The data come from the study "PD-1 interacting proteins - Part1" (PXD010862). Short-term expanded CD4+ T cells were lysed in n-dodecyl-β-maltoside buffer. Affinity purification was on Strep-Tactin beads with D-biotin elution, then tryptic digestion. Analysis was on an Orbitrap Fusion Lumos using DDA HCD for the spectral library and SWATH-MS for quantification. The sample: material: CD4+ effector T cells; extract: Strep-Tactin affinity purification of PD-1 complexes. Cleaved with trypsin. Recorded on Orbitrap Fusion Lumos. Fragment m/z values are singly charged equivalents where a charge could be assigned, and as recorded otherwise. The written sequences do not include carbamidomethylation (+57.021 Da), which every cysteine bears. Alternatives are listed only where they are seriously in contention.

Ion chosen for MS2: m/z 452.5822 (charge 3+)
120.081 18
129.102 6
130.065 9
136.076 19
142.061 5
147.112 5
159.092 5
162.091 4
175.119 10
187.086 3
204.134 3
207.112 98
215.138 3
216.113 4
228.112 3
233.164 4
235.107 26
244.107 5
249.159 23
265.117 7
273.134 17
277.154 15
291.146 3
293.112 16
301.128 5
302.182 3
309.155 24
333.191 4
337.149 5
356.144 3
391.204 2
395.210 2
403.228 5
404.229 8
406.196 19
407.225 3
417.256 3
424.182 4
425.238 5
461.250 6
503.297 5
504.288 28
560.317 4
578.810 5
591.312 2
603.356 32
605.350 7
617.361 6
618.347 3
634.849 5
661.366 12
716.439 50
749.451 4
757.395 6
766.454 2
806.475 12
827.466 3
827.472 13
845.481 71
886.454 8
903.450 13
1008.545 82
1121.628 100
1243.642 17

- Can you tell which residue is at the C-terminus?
  Arginine, i.e. R.

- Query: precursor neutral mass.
  1354.725 Da [(m/z − 1.00728) × 3].

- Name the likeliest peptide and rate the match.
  {"SFLYEIVSNKR": 0.99}

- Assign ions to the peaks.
  imm F at 120.081, imm Y at 136.076, y1 at 175.119, a2 at 207.112, b2 at 235.107, int LY-CO at 249.159, int YE-CO at 265.117, int LY at 277.154, int YE at 293.112, y5²⁺ at 302.182, int LYE at 406.196, y3 at 417.256, y4 at 504.288, b10²⁺ at 591.312, y5 at 603.356, y10²⁺ at 634.849, y6 at 716.439, y7-H2O at 827.472, y7 at 845.481, y8 at 1008.545, y9 at 1121.628

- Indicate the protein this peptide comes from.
  Deoxynucleoside triphosphate triphosphohydrolase SAMHD1 (Samhd1, Q60710), residues 327 to 337.

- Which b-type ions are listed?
  b2 and b10.